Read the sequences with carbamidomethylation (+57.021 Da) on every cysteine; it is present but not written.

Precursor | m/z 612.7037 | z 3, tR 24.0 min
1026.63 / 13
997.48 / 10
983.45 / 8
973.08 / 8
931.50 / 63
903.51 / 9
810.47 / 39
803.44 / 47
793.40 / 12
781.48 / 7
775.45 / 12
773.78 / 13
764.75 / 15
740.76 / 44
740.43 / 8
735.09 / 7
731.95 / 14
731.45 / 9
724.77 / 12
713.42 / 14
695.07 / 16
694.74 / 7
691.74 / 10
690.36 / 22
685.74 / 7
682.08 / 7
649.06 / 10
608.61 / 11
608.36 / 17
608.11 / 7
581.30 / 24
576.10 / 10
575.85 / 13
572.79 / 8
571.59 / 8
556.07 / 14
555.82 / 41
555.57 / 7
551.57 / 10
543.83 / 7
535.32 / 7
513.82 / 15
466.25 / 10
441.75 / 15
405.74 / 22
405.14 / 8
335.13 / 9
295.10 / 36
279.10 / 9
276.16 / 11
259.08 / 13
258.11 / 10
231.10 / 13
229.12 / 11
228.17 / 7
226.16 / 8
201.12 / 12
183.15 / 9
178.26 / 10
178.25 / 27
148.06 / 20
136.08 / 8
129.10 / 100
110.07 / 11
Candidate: KAEKLKQSLPPGLAVKE
Confidence: highly likely
Modifications: none | Molecular formula: C83H146N22O24 | Precursor error: +0.7 ppm | Cleavages seen: 5 of 16 | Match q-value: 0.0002 | From protein: Large ribosomal subunit protein eL38 (RPL38, P63173) | Organism: Homo sapiens | Residues the ladder does not order: K1-L9, P11-A14
Peak annotations: {"810.47": "y8", "405.74": "y8²⁺", "148.06": "y1", "513.82": "b9²⁺", "713.42": "y7", "731.95": "b14²⁺ 13C", "1026.63": "b9", "276.16": "y2", "731.45": "b14²⁺"}

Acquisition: Derived from Homo sapiens. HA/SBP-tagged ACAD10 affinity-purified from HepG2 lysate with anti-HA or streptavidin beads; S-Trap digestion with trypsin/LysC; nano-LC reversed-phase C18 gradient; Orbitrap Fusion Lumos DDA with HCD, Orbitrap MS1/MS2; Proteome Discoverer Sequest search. Recorded with HCD fragmentation (instrument: Orbitrap Fusion Lumos).